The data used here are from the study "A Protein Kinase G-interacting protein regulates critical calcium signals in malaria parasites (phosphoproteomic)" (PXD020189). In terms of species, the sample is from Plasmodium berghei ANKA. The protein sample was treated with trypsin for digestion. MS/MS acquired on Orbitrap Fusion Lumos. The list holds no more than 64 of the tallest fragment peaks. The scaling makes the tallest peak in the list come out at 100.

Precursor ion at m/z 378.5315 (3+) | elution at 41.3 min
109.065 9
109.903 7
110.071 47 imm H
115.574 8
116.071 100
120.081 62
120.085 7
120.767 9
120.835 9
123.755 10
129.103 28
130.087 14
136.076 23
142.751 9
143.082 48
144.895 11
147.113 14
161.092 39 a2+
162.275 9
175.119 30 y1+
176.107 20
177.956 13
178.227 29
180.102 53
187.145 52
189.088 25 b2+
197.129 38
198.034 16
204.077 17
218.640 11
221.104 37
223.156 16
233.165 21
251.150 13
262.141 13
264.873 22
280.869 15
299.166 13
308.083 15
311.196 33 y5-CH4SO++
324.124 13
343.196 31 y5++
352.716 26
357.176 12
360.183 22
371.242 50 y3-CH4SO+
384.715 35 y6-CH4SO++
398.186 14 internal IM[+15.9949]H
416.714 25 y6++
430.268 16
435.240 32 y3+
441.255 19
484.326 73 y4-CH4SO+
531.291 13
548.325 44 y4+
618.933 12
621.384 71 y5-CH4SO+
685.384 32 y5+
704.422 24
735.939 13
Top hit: STIM[+15.9949]HLLM[+15.9949]R, probability 0.99
Mods: oxidation on M4 and oxidation on M8 | Matched intensity: 38% | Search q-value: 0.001 | Source protein: Multidrug resistance protein 1, putative (PBANKA_1237800, A0A509ANP8) | Species: Plasmodium berghei | Measured neutral mass: 1132.573 Da